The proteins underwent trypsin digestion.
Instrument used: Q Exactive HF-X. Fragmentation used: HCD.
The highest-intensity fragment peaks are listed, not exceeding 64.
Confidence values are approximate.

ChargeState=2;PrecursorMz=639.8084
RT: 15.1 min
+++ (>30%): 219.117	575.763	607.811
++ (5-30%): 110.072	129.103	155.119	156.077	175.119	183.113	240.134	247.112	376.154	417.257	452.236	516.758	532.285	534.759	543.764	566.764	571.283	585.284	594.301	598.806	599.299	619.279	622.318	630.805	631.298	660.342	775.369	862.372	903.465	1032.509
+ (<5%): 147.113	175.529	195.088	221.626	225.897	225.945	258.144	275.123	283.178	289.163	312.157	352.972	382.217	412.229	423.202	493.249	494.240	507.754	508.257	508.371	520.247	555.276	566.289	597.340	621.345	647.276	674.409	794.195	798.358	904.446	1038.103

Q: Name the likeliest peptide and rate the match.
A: M[Oxidation]VEKDQDGGRK
Assignment confidence: 99%

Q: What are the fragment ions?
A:
129.103: y1-H2O+
147.113: y1+
183.113: b2-CH4SO+
219.117: a2+
240.134: int EK-H2O
247.112: b2+
258.144: int EK
312.157: b3-CH4SO+
376.154: b3+
417.257: y4+
452.236: y8++
507.754: y9-H2O++
508.257: y9-H2O++ isotope
516.758: y9++
532.285: y5+
555.276: b5-CH4SO+
566.289: y10++
607.811: prec-CH4SO++
619.279: b5+
630.805: prec-H2O++
631.298: prec-NH3++
660.342: y6+
775.369: y7+
903.465: y8+
1032.509: y9+

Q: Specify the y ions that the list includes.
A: y1, y4, y5, y6, y7, y8, y9 and y10.